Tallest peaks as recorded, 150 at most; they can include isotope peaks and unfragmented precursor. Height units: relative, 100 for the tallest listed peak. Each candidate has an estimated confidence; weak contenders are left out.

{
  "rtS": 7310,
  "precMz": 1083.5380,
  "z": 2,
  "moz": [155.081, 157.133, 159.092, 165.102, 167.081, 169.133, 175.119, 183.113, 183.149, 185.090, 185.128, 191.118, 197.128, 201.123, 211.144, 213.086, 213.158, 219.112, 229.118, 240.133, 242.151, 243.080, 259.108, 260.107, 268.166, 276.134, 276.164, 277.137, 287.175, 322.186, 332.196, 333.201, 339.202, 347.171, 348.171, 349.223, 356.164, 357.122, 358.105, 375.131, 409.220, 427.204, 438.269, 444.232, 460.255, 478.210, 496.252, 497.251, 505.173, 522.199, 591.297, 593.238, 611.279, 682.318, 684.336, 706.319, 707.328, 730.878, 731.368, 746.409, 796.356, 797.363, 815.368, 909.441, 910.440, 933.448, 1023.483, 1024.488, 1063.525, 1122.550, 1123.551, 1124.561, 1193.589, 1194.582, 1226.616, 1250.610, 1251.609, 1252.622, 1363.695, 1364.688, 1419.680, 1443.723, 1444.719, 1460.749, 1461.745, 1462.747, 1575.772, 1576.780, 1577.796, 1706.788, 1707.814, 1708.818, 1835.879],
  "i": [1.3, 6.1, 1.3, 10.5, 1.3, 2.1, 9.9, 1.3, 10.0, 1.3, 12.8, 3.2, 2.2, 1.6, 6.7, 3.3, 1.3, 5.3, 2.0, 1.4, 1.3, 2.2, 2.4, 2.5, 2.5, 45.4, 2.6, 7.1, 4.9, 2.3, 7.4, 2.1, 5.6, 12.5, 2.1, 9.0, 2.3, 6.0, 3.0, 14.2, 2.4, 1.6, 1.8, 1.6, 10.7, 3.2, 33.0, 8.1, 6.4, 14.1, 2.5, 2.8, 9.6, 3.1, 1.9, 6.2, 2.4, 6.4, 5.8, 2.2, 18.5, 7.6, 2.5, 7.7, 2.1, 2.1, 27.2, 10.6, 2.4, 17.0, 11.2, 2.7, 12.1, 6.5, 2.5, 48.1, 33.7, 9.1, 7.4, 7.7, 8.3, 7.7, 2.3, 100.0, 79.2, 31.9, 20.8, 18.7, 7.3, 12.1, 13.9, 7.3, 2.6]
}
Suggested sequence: IAFQMDPIGAVNINADSSFR (0.99)
PTMs: none
Chemical formula: C95H148N26O30S
Monoisotopic mass: 2165.0575 Da
Order not fixed by the main ion series: I1-A2
Marked peaks:
157.133 → a2
175.119 → y1
183.149 → internal-PI-CO
185.090 → internal-DP-CO
185.128 → b2
191.118 → internal-AF-CO
211.144 → internal-PI
213.086 → internal-DP
219.112 → internal-AF
242.151 → internal-IGA
260.107 → internal-QM
268.166 → internal-PIG
276.134 → internal-FQ
277.137 → internal-FQ iso1
322.186 → y2
332.196 → b3
333.201 → b3 iso1
339.202 → internal-PIGA
347.171 → internal-AFQ
348.171 → internal-AFQ iso1
375.131 → internal-QMD
409.220 → y3
438.269 → internal-PIGAV
460.255 → b4
478.210 → internal-AFQM
496.252 → y4
497.251 → y4 iso1
522.199 → internal-FQMD
591.297 → b5
611.279 → y5
682.318 → y6
706.319 → b6
707.328 → b6 iso1
730.878 → y14++
796.356 → y7
797.363 → y7 iso1
909.441 → y8
910.440 → y8 iso1
1023.483 → y9
1024.488 → y9 iso1
1122.550 → y10
1123.551 → y10 iso1
1124.561 → y10 iso2
1193.589 → y11
1194.582 → y11 iso1
1250.610 → y12
1251.609 → y12 iso1
1252.622 → y12 iso2
1363.695 → y13
1364.688 → y13 iso1
1443.723 → y14-NH3
1444.719 → y14-NH3 iso1
1460.749 → y14
1461.745 → y14 iso1
1462.747 → y14 iso2
1575.772 → y15
1576.780 → y15 iso1
1577.796 → y15 iso2

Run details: Organisms in this study: Alteromonas macleodii and Ruegeria pomeroyi DSS-3. Experimental condition: strain: DSS-3; material: cells; medium: acetate. The peptides come from proteins digested with trypsin. Mass spectrometer: Orbitrap Fusion.